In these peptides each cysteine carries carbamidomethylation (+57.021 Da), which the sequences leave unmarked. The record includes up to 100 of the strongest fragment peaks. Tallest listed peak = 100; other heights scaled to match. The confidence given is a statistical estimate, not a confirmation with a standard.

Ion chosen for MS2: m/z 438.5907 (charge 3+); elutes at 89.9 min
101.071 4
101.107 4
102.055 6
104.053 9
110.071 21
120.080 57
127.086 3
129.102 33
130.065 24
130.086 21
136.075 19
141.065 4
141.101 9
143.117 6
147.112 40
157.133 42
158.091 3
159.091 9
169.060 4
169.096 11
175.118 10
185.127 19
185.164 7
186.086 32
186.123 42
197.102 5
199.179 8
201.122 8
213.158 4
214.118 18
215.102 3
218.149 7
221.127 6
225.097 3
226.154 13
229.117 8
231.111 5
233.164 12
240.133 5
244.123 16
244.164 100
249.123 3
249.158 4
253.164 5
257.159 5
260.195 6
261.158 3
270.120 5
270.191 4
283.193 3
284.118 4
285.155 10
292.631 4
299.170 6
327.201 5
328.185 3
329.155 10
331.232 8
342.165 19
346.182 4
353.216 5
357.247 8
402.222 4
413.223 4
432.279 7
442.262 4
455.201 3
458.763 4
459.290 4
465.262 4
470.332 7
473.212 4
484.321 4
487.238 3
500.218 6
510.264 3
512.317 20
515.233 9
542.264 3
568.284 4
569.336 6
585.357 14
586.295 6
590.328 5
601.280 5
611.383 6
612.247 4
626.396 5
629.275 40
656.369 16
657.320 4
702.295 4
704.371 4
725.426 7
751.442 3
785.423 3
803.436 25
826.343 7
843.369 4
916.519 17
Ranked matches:
  LANVLFSHTLAK, probability 0.99
Modifications: none | Elemental formula: C61H100N16O16 | Share of listed intensity explained: 34% | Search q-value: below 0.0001 | Source protein: Retinol dehydrogenase 12, like (rdh12l, A0A671WKX3) | Position in protein: 185-196 | Order not shown by the fragments: L1-A2
Peak labels: 101.107 immonium K, 110.071 immonium H, 120.080 immonium F, 129.102 y1-H2O, 130.086 y1-NH3, 147.112 y1, 157.133 a2, 185.127 b2, 201.122 y2-NH3, 218.149 y2, 285.155 int ANV, 299.170 b3, 327.201 int NVL, 331.232 y3, 402.222 y7²⁺, 432.279 y4, 458.763 y8²⁺, 473.212 int FSHT, 569.336 y5, 656.369 y6, 785.423 y7-H2O, 803.436 y7, 916.519 y8
Further peaks fit a co-eluting peptide: GRDWNVDLIPK (3+, m/z 438.24): 244.164 y2, 329.155 b3, 357.247 y3, 470.332 y4, 515.233 b4, 585.357 y5, 629.275 b5, 843.369 b7

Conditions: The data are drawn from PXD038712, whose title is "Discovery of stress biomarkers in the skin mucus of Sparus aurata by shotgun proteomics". The biological material was derived from Sparus aurata. The peptides result from digestion with trypsin. Spectra were acquired on Q Exactive.